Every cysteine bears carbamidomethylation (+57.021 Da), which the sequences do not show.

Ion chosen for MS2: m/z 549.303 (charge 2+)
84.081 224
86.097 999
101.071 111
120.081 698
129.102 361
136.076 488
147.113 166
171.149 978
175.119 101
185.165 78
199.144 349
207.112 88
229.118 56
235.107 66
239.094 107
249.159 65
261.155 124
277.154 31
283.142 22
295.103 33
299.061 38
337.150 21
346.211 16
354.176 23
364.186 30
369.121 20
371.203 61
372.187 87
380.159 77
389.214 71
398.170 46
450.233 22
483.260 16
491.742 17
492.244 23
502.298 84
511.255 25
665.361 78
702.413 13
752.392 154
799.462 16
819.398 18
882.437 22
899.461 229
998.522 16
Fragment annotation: 147.113: y1; 261.155: y2; 389.214: y3; 502.298: y4; 665.361: y5; 752.392: y6; 899.461: y7; 450.233: y7++; 998.522: y8; 199.144: b2; 346.211: b3; 129.102: y1-H2O; 371.203: y3-H2O; 372.187: y3-NH3; 882.437: y7-NH3; 171.149: a2; 207.112: internal FS-CO; 235.107: internal FS; 249.159: internal YL-CO; 277.154: internal YL; 364.186: internal SYL; 380.159: internal FSY-H2O; 398.170: internal FSY; 492.244: internal SYLQ; 511.255: internal FSYL; 84.081: immonium K-NH3; 86.097: immonium L/I; 101.071: immonium Q; 120.081: immonium F; 136.076: immonium Y
Sequence: VVFSYLQNK (prob. 0.99)
Monoisotopic mass: 1096.5917 Da
Intensity explained: 91%
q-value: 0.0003
Measured neutral mass: 1096.591 Da

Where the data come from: The protease here was trypsin. Measured on Q Exactive HF.